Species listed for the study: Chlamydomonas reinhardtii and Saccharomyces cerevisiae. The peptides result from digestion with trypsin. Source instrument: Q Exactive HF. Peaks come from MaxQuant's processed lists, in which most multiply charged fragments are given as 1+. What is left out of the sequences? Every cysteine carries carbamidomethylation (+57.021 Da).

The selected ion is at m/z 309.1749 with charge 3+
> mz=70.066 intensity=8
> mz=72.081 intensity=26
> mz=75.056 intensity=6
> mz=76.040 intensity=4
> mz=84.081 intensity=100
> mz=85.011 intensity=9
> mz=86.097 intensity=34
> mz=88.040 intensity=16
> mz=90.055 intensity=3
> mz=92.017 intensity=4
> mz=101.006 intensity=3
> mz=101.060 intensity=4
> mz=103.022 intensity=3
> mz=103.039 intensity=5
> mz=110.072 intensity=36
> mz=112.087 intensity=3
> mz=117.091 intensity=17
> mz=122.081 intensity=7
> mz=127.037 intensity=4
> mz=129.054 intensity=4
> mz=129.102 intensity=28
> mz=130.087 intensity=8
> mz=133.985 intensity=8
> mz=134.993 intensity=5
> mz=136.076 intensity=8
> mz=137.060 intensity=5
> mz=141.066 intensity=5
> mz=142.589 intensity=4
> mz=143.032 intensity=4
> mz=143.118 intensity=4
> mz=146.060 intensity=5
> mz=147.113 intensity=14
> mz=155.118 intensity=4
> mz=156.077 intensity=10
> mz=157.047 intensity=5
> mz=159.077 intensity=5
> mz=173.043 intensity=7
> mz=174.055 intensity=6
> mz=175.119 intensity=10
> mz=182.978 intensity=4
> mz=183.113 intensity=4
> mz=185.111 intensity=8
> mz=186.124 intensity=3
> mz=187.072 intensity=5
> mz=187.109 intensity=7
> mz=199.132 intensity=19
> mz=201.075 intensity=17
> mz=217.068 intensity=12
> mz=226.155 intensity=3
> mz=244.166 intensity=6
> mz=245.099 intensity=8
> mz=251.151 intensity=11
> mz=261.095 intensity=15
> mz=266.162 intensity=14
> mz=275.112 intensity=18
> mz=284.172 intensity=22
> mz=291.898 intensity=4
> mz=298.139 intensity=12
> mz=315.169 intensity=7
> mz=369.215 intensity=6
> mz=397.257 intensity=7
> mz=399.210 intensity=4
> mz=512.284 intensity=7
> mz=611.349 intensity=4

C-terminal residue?
K = lysine.

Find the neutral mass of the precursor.
In daltons, 924.503, from (m/z − 1.00728) × 3.

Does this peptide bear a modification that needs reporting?
No.

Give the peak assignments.
147.113	y1
284.172	y2
142.589	y2²⁺
397.257	y3
199.132	y3²⁺
512.284	y4
611.349	y5
399.210	y7²⁺
315.169	b3
129.102	y1-H2O
130.087	y1-NH3
266.162	y2-H2O
183.113	b2-NH3
298.139	b3-NH3
72.081	V immonium
84.081	K-NH3 immonium
86.097	L/I immonium
88.040	D immonium
110.072	H immonium

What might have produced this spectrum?
KADVDLHK [almost certain]

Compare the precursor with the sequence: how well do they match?
m/z (calc) = 309.1749; error = 0.0 ppm.

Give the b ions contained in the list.
b3.